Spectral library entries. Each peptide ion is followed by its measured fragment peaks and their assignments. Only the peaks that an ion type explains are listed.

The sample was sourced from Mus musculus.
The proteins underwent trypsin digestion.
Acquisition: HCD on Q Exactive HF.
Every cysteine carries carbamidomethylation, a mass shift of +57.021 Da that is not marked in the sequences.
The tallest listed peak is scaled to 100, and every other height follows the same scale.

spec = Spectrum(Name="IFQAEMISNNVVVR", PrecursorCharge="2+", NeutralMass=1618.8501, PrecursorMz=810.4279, m_z=np.array([120.08, 175.12, 200.10, 202.08, 233.16, 261.16, 274.19, 276.13, 329.14, 347.17, 373.26, 389.22, 589.31, 700.40, 787.44, 900.52, 1031.56, 1160.60, 1231.64, 1359.71]), I=np.array([70, 40, 17, 20, 51, 25, 12, 38, 20, 11, 19, 30, 10, 12, 100, 66, 66, 51, 75, 23]), ann=["imm F", "y1", "internal QA", "internal SN", "a2", "b2", "y2", "internal FQ", "internal QAE", "internal FQA", "y3", "b3", "b5", "y6", "y7", "y8", "y9", "y10", "y11", "y12"])
Match confidence: 0.99

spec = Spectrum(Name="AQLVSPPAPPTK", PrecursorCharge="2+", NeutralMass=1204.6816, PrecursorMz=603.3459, m_z=np.array([129.10, 130.09, 147.11, 157.10, 167.08, 172.11, 183.08, 185.09, 185.16, 200.10, 213.16, 266.15, 296.16, 313.19, 345.21, 353.18, 424.25, 442.26, 610.36, 689.39, 707.41, 794.44, 893.50]), I=np.array([25, 7, 7, 10, 4, 4, 33, 8, 10, 100, 5, 9, 5, 30, 6, 4, 5, 69, 10, 4, 49, 33, 16]), ann=["y1-H2O", "y1-NH3", "y1", "internal SP-CO", "internal SP-H2O", "a2", "b2-NH3", "internal SP", "internal LV-CO", "b2", "internal LV", "internal PPA", "b3-NH3", "b3", "y3", "internal SPPA", "y4-H2O", "y4", "y6", "y7-H2O", "y7", "y8", "y9"])
Match confidence: 0.99